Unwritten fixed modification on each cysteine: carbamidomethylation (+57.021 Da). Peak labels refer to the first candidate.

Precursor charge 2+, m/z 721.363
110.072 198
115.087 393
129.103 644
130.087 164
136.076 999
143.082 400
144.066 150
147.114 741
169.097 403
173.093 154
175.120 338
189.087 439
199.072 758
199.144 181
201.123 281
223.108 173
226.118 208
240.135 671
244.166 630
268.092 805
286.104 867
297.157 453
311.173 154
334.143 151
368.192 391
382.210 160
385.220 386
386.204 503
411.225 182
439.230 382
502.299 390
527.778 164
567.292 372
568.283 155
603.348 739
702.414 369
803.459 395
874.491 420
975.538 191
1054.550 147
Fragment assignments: y1 +K 147.114; y4 +VQQ 502.299; y5 +T 603.348; y6 +V 702.414; y7 +T 803.459; y8 +A 874.491; y9 +T 975.538; y1-H2O 129.103; y1-NH3 130.087; y3-H2O 385.220; y3-NH3 386.204; b2-H2O 199.072; b3-H2O 286.104; a2 189.087; int TA 173.093; int TV 201.123; immonium Y 136.076
Candidates:
* DTSYTATVTVQQK	0.99
Monoisotopic mass: 1440.7096 Da; Intensity explained: 54%; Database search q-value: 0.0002; Species: Neurospora crassa; Neutral mass: 1440.711 Da; Stretches of unproven order: D1-Y4, V10-Q12

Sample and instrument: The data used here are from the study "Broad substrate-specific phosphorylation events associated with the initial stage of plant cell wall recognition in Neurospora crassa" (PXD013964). Sampled organism(s): Neurospora crassa. Conditions of this sample: strain: FGSC 2489; genotype: wild type; medium: Vogel's salts, pre-grown on 2% sucrose; treatment: D-xylose; dose: 2 mM; time: 2 minute. Enzyme: trypsin. Instrument for these spectra: Q Exactive.